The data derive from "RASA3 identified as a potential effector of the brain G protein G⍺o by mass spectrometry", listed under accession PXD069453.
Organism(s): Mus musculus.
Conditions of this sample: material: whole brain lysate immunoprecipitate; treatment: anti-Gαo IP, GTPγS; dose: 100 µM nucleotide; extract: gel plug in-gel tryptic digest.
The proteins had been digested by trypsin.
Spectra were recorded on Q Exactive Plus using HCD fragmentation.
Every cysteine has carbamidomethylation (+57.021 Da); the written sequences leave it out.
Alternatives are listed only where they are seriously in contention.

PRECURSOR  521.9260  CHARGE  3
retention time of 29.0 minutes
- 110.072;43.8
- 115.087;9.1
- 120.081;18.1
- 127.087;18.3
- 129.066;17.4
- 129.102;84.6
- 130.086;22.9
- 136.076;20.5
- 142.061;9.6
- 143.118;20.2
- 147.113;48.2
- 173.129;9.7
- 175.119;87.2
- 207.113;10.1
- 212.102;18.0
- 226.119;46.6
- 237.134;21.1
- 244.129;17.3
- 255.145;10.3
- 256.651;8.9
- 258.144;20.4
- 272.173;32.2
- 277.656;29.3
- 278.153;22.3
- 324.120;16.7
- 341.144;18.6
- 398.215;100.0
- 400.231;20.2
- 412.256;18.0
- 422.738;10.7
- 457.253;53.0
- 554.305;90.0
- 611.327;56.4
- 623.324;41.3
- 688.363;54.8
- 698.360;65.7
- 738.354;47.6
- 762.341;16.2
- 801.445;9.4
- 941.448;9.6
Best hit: RGPSPQDQSGPGGAPR [very high]
Modifications: none
Chemical formula: C63H102N24O23
Theoretical neutral mass: 1562.7550 Da
Error: +0.8 ppm
Matched intensity: 58%
Cleavages seen: 10 of 15
Taxon: Mus musculus
Assignments:
ion	m/z
internal GA	129.066
y1	175.119
internal GPG	212.102
internal PQ	226.119
y2-NH3	255.145
y2	272.173
y6 2+	277.656
internal PQD	341.144
b4	398.215
y4	400.231
y5	457.253
y6	554.305
y7	611.327
b6	623.324
y8	698.360
b7	738.354
y10	941.448